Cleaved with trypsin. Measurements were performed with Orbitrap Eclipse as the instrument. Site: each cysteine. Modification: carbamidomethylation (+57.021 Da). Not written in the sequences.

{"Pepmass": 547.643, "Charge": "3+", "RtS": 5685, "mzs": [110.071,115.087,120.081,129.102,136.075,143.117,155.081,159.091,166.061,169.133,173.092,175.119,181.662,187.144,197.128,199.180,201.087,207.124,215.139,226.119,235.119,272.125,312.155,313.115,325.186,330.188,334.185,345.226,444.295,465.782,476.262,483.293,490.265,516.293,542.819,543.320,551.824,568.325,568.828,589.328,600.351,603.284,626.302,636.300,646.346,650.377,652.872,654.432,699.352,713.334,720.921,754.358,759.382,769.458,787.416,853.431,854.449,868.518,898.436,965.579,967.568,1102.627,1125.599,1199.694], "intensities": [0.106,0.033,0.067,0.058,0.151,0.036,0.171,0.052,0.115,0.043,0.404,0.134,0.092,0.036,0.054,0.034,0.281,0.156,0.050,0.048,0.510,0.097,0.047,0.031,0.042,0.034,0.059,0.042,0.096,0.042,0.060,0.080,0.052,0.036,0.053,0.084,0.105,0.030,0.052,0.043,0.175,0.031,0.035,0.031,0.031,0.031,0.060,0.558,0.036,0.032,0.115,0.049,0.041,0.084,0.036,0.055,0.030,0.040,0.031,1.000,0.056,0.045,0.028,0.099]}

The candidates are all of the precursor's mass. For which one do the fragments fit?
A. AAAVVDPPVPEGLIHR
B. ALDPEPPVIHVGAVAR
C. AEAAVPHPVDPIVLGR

C (AEAAVPHPVDPIVLGR). How many b and y ions does each candidate match? 1 for A, 2 for B and 14 for C.

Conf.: near certain
Fragment ions:
175.119,y1
345.226,y3
444.295,y4
654.432,y6
769.458,y7
868.518,y8
965.579,y9
483.293,y9^2
551.824,y10^2
1199.694,y11
600.351,y11^2
720.921,y14^2
201.087,b2
272.125,b3
542.819,y10-18^2
854.449,b9-18
173.092,a2
169.133,int. VP-28
197.128,int. VP
207.124,int. PH-28
235.119,int. PH
312.155,int. PVD
110.071,H immonium